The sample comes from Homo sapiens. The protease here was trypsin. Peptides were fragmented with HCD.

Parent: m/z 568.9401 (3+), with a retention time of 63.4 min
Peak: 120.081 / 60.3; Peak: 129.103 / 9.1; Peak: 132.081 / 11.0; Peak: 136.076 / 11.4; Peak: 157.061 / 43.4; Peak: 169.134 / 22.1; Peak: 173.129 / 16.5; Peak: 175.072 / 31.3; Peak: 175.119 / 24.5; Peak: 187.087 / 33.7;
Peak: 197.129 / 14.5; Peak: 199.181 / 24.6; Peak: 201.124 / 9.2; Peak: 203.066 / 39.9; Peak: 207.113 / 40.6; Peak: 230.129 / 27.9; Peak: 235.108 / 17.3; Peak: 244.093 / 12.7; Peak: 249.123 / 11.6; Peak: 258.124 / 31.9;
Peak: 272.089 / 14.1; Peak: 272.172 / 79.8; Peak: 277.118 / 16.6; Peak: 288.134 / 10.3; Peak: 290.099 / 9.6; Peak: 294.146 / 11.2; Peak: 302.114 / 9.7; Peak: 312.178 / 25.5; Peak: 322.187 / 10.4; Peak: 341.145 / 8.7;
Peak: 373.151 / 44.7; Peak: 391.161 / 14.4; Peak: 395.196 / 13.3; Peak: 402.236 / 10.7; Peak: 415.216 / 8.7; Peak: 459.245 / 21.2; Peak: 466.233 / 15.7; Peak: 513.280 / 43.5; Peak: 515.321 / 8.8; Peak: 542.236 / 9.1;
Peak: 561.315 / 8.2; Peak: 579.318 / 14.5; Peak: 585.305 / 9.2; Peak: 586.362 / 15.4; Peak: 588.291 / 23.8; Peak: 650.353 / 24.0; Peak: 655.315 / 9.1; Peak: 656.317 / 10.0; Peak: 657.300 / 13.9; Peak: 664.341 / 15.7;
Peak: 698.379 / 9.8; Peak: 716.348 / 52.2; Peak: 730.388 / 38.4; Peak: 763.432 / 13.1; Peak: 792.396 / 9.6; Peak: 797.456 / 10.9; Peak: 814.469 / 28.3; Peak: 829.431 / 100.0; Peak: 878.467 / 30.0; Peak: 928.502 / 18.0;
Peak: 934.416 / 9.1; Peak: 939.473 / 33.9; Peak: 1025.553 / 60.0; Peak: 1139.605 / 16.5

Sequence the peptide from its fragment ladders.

Precursor m/z 568.9401, charge 3+, neutral mass 1703.798 Da.

y series, read from the C-terminus, beginning at water plus a proton (19.018):
y1 175.119: +156.101 = R
y2 322.187: +147.068 = F
y3 459.245: +137.058 = H
y4 588.291: +129.046 = tentatively E
y5 716.348: +128.057 = Q
y6 829.431: +113.083 = L/I
y7 928.502: +99.071 = V
y8 1025.553: +97.051 = P
y9 1139.605: +114.052 = N
From the last y ion to the intact peptide (MH+): 565.20 = an unassigned stretch

b series from the N-terminal end, starting value H+ (1.007):
b2 203.066: +202.059 = possibly A + M, or D + S (order not shown)
b3 290.099: +87.033 = S

b 290.099 plus y 1139.605 differs from the neutral mass plus two protons by 276.11 = possibly E + F (order not shown)

These singly charged ions give only part of the sequence: [202.059 Da]S[276.11 Da]NPVLQ[129.046 Da]HFR. Leu and Ile weigh the same, so both are written L.

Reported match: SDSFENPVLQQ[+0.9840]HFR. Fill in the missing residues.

- SD: calculated 202.059, observed 202.059
- FE: calculated 276.111, observed 276.11
- Q[+0.9840]: calculated 129.043, observed 129.046
Calculated mass 1703.790 Da; observed 1703.798 Da.

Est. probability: 95%
Assignments: [(829.43, "y6"), (120.08, "imm(F)"), (1025.55, "y8"), (716.35, "y5"), (513.28, "y8(2+)"), (203.07, "b2"), (175.07, "a2"), (230.13, "y3(2+)"), (175.12, "y1"), (588.29, "y4"), (459.25, "y3"), (928.50, "y7"), (1139.61, "y9"), (391.16, "int. FEN"), (272.09, "b3-18"), (322.19, "y2"), (290.10, "b3"), (542.24, "int. QQ[+0.9840]HF"), (415.22, "y6(2+)"), (341.15, "int. ENP")]
Likely also present: AWDIAIATM[+15.9949]K (2+, m/z 568.30): b2 258.12, y2 294.15, b3 373.15, y3 395.20, y4 466.23, y5 579.32, y6 650.35, y8 878.47